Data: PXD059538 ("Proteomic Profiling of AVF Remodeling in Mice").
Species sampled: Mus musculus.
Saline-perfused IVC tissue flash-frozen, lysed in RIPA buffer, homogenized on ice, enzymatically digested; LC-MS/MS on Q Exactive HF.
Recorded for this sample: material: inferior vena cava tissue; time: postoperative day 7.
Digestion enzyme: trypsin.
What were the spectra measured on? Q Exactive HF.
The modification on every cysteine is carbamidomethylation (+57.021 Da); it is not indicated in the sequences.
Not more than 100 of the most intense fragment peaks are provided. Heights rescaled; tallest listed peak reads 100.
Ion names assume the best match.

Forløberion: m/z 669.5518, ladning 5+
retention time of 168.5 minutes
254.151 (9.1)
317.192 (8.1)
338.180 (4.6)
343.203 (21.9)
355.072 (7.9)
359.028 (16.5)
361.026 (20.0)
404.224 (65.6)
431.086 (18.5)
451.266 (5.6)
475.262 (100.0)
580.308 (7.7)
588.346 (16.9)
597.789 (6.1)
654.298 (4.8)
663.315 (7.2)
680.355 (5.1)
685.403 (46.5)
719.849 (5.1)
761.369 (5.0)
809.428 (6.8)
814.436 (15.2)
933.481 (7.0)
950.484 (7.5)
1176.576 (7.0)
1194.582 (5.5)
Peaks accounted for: y3+ = 317.192 | y4+ = 404.224 | y5+ = 475.262 | y6+ = 588.346 | y7+ = 685.403 | y7++ = 343.203 | y8+ = 814.436 | b11+ = 1194.582 | b11++ = 597.789 | b12++ = 663.315 | b13++ = 719.849 | y15-NH3++ = 809.428 | b11-H2O+ = 1176.576 | b12-H2O++ = 654.298 | b14-H2O++ = 761.369 | int. ISH = 338.180 | int. ISHL = 451.266
Top hit: EGISQEALHTQMLTAVQEISHLIEPLASAAR - 90%
Modified residues: none
Precursor mass error: -0.5 ppm
Cleavages seen: 9 of 30
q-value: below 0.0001
Protein match: Talin-1 (Tln1, P26039)
Location: 1691-1721
Organism: Mus musculus
Observed mass: 3342.723 Da
Residues the ladder does not order: E1-Q11, T14-I23, A29-R31